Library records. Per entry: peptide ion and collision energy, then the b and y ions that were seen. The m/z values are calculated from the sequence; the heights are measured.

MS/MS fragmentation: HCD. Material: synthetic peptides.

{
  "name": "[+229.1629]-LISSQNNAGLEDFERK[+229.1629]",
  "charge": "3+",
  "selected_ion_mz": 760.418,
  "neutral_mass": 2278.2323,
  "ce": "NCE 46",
  "peak_list": [[266.692,7,"y2++"],[331.213,10,"y3++"],[343.254,100,"b1+"],[376.276,75,"y1+"],[404.748,13,"y4++"],[456.338,44,"b2+"],[462.261,4,"y5++"],[532.377,7,"y2+"],[543.370,31,"b3+"],[630.402,17,"b4+"],[661.419,2,"y3+"],[758.461,15,"b5+"],[808.488,15,"y4+"],[872.504,9,"b6+"],[923.515,4,"y5+"],[986.547,5,"b7+"],[1052.557,3,"y6+"],[1222.663,5,"y8+"],[1293.700,2,"y9+"]]
}

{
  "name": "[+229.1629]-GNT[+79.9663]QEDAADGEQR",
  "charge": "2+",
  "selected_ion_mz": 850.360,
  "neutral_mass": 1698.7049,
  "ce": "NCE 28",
  "peak_list": [[175.119,11,"y1+"],[287.192,4,"b1+"],[303.178,34,"y2+"],[401.235,7,"b2+"],[489.242,100,"y4+"],[582.249,12,"b3+"],[604.269,4,"y5+"],[675.306,4,"y6+"],[710.307,5,"b4+"],[746.343,52,"y7+"],[839.350,8,"b5+"],[861.370,9,"y8+"],[954.377,35,"b6+"],[990.412,5,"y9+"],[1025.414,6,"b7+"],[1096.451,7,"b8+"],[1118.471,37,"y10+"],[1211.478,42,"b9+"],[1397.542,10,"b11+"]]
}

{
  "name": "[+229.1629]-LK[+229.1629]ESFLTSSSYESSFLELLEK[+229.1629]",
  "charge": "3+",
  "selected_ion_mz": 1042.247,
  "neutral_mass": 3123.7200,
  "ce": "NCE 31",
  "peak_list": [[343.254,16,"b1+"],[376.276,61,"y1+"],[415.281,4,"b3++"],[505.318,71,"y2+"],[532.331,11,"b5++"],[588.873,19,"b6++"],[618.402,72,"y3+"],[639.397,23,"b7++"],[682.913,18,"b8++"],[726.429,14,"b9++"],[731.486,66,"y4+"],[769.945,33,"b10++"],[851.477,34,"b11++"],[860.529,68,"y5+"],[915.998,100,"b12++"],[959.514,42,"b13++"],[973.613,55,"y6+"],[1003.030,40,"b14++"],[1076.564,45,"b15++"],[1120.682,31,"y7+"],[1133.106,45,"b16++"],[1197.628,74,"b17++"],[1207.714,25,"y8+"],[1254.170,33,"b18++"],[1277.787,7,"b7+"],[1294.746,46,"y9+"],[1310.712,14,"b19++"],[1375.233,7,"b20++"],[1423.788,20,"y10+"],[1586.852,8,"y11+"]]
}

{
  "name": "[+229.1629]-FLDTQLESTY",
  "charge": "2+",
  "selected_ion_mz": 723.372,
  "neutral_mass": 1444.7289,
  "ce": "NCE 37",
  "peak_list": [[182.081,14,"y1+"],[283.129,10,"y2+"],[377.239,10,"b1+"],[490.323,13,"b2+"],[605.350,51,"b3+"],[706.397,27,"b4+"],[834.456,100,"b5+"],[947.540,25,"b6+"],[1076.583,17,"b7+"],[1163.615,2,"b8+"]]
}

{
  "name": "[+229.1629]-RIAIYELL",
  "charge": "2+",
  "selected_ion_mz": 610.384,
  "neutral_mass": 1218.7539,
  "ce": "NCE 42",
  "peak_list": [[132.102,18,"y1+"],[245.186,15,"y2+"],[342.242,21,"b4++"],[386.271,15,"b1+"],[423.774,45,"b5++"],[488.295,100,"b6++"],[499.355,6,"b2+"],[544.837,8,"b7++"],[570.393,20,"b3+"],[683.477,28,"b4+"],[846.540,18,"b5+"],[975.582,42,"b6+"]]
}